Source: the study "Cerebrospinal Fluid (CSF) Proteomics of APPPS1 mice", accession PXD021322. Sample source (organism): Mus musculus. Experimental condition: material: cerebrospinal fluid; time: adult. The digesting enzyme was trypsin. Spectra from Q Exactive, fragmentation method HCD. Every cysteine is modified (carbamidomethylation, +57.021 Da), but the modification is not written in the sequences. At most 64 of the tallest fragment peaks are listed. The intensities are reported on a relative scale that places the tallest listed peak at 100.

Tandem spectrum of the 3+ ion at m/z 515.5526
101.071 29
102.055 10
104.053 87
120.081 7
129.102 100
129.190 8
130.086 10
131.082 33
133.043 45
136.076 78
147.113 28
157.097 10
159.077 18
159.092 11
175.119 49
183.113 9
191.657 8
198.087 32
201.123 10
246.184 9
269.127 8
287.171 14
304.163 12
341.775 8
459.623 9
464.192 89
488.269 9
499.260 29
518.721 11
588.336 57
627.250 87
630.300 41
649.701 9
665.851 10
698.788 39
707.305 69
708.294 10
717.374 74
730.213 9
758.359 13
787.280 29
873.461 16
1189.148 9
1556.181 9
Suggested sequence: MNRLDQCYCER, probability 99%
PTMs: only the fixed ones
Monoisotopic mass: 1543.6330 Da
Error: +1.9 ppm
Backbone bonds with an ion: 7 of 10
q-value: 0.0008
From protein: Protein kinase C-binding protein NELL2 (Nell2, Q61220)
Protein positions: 265-275
Measured neutral mass: 1543.636 Da
Order not fixed by the main ion series: N2-D5
Ion assignments: 175.119 (y1 +R), 304.163 (y2 +E), 464.192 (y3 +C), 627.250 (y4 +Y), 787.280 (y5 +C), 707.305 (y10^2+), 630.300 (b5), 758.359 (b6 +Q), 698.788 (y10-NH3^2+), 499.260 (int(NRLD)), 101.071 (Imm-Q), 102.055 (Imm-E), 104.053 (Imm-M), 133.043 (Imm-C(cam)), 136.076 (Imm-Y)